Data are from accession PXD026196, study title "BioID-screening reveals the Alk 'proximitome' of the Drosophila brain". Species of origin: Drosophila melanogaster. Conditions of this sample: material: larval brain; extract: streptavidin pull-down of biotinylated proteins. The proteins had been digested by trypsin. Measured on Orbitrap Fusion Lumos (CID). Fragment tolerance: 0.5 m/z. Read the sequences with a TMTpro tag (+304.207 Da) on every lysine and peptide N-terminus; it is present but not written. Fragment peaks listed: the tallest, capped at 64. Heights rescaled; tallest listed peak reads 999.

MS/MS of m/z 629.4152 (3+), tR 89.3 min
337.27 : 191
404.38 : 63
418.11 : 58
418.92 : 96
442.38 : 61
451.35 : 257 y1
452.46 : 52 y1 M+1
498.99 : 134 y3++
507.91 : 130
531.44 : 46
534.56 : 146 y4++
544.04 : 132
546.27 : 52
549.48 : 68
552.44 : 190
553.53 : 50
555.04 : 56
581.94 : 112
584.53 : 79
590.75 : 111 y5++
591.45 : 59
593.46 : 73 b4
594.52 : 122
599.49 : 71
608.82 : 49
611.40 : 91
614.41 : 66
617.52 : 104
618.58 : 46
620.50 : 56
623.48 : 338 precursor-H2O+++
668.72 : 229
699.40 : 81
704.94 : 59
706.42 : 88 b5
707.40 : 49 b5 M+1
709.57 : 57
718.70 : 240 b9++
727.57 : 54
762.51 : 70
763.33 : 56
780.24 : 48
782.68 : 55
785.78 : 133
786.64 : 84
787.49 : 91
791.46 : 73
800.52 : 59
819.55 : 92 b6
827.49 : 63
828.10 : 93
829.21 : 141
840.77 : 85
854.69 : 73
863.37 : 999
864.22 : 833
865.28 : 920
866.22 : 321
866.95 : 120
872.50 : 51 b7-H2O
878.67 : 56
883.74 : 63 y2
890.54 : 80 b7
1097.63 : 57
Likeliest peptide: GGSSLLAIKK - 99%
Mass error: +2.9 ppm | Cleavages seen: 6 of 9 | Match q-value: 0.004 | Observed mass: 1885.224 Da | Order taken from the database: G1-S4